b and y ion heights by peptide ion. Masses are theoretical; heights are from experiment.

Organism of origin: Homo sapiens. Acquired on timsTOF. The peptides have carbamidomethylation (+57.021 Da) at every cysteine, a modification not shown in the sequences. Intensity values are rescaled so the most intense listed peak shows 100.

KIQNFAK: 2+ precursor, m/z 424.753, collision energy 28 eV
365.218 98 y3
370.245 17 b3
479.261 100 y4
484.288 59 b4
607.320 59 y5
631.356 73 b5
702.393 56 b6
720.404 79 y6

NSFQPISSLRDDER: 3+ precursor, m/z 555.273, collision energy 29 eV
304.162 16 y2
349.151 20 b3
419.188 25 y3
445.720 62 y7++
477.209 20 b4
489.236 32 y8++
534.215 7 y4
545.778 26 y9++
594.304 100 y10++
658.334 78 y11++
731.868 38 y12++
775.384 20 y13++

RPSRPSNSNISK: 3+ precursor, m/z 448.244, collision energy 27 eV
341.193 26 b3
398.215 66 b7++
441.731 31 b8++
498.752 100 b9++
548.304 25 y5
598.810 54 b11++
749.379 17 y7

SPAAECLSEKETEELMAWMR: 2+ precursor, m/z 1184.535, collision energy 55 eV
306.159 76 y2
327.166 59 b4
456.209 84 b5
492.239 68 y3
563.276 66 y4
616.240 26 b6
694.316 55 y5
729.324 54 b7
807.400 52 y6
936.443 68 y7
1073.493 83 b10
1166.533 62 y9
1295.576 82 y10
1552.713 100 y12

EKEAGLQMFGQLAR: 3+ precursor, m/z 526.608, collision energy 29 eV
258.145 84 b2
359.240 81 y3
378.698 100 b7++
458.225 76 b4
487.299 12 y4
515.246 88 b5
544.320 80 y5
546.263 38 b10++
628.330 57 b6
691.389 80 y6
756.389 58 b7
822.429 57 y7
950.488 42 y8
1034.498 67 b9

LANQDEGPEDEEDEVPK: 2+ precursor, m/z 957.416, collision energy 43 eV
244.166 83 y2
299.171 76 b3
343.234 100 y3
427.230 67 b4
542.257 68 b5
587.304 69 y5
671.299 69 b6
716.346 48 y6
845.389 29 y7
1069.443 59 b10
1089.458 10 y9
1186.511 51 y10
1243.532 49 y11
1327.528 58 b12
1372.575 30 y12
1615.661 19 y14

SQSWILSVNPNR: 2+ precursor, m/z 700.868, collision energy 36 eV
216.098 89 b2
386.215 61 y3
489.209 38 b4
500.258 42 y4
599.326 66 y5
602.293 55 b5
686.358 77 y6
799.442 78 y7
802.409 44 b7
912.526 100 y8
1098.605 33 y9
1112.573 44 b10
1185.637 43 y10

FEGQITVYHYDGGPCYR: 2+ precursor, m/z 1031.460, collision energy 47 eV
338.182 100 y2
462.198 59 b4
575.282 88 b5
709.309 10 y6
824.336 70 y7
1075.521 73 b9
1124.458 67 y9
1353.611 13 b11
1487.637 70 y12